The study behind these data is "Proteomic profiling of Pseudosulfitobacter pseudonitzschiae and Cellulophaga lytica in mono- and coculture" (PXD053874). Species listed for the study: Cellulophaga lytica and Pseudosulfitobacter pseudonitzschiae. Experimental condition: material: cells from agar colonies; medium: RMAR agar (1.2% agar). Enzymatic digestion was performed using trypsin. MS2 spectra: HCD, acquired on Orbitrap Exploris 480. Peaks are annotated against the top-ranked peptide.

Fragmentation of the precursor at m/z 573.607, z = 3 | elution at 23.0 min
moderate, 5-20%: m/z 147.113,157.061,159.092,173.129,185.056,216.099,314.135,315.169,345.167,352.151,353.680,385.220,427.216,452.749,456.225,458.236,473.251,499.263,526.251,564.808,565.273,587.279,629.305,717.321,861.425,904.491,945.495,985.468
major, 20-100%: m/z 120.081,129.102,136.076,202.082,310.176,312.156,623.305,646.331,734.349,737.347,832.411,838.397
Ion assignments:
* 147.11 = y1 +K
* 310.18 = y2 +Y
* 526.25 = y4 +SE
* 623.31 = y5 +P
* 312.16 = y5++
* 737.35 = y6 +N
* 838.40 = y7 +T
* 985.47 = y8 +F
* 202.08 = b2 +SN
* 458.24 = b4 +KQ
* 587.28 = b5 +E
* 734.35 = b6 +F
* 129.10 = y1-H2O
* 185.06 = b2-NH3
* 717.32 = b6-NH3
* 216.10 = TN internal
* 314.14 = PSE internal
* 120.08 = immonium F
* 136.08 = immonium Y
Candidates: {"SNKQEFFTNPSEYK": 0.99}
Formula: C77H111N19O26 | Calculated monoisotopic mass: 1717.7948 Da | Bonds covered: 10 of 13 | Source protein: Saccharopine dehydrogenase [NAD(+), L-lysine-forming] (Celly_2261, F0RFV6) | Residues: 236-249 | Neutral mass: 1717.799 Da | Residues whose order the peaks leave open: S1-N2, K3-Q4, S11-E12
Probably co-isolated: SNLWFNHTK/2 at m/z 573.79, with b3 315.17, y3 385.22, y4 499.26, y5 646.33, y6 832.41, y7 945.50